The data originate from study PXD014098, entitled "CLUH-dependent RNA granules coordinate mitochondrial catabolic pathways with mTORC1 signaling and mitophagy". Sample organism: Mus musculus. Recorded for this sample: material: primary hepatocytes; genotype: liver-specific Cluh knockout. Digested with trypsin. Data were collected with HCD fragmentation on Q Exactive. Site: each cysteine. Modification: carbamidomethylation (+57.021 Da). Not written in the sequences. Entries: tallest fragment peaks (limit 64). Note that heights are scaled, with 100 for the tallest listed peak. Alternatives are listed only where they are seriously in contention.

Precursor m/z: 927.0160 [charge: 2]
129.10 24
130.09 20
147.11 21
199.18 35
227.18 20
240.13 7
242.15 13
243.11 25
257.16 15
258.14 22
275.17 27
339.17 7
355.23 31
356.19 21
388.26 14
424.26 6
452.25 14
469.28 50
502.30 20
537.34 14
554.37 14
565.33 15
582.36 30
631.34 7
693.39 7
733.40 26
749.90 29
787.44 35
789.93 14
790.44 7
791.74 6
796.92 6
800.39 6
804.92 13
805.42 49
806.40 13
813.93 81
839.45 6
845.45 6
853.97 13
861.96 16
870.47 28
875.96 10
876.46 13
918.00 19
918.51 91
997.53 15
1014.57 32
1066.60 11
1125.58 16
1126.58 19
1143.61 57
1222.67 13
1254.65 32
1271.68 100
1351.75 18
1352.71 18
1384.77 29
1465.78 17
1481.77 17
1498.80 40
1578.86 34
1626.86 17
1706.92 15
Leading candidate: LLQNIQENIRENLQK, probability 99%
Modified residues: none
Chemical formula: C79H137N25O26
Residues the ladder does not order: N8-I9
Fragment ions: 147.11 y1, 275.17 y2, 388.26 y3, 502.30 y4, 631.34 y5, 787.44 y6, 1014.57 y8, 1143.61 y9, 1271.68 y10, 1384.77 y11, 1498.80 y12, 749.90 y12(2+), 1626.86 y13, 813.93 y13(2+), 870.47 y14(2+), 227.18 b2, 355.23 b3, 469.28 b4, 582.36 b5, 839.45 b7, 1066.60 b9, 1351.75 b11, 1465.78 b12, 733.40 b12(2+), 1578.86 b13, 789.93 b13(2+), 1706.92 b14, 853.97 b14(2+), 129.10 y1-18, 130.09 y1-17, 257.16 y2-18, 258.14 y2-17, 997.53 y8-17, 1126.58 y9-17, 1254.65 y10-17, 1481.77 y12-17, 804.92 y13-18(2+), 805.42 y13-17(2+), 861.96 y14-17(2+), 452.25 b4-17, 565.33 b5-17, 693.39 b6-17, 845.45 b14-17(2+), 199.18 a2, 554.37 a5, 918.00 precursor-18(2+), 918.51 precursor-17(2+), 242.15 int. LQ, 243.11 int. QN, 356.19 int. LQN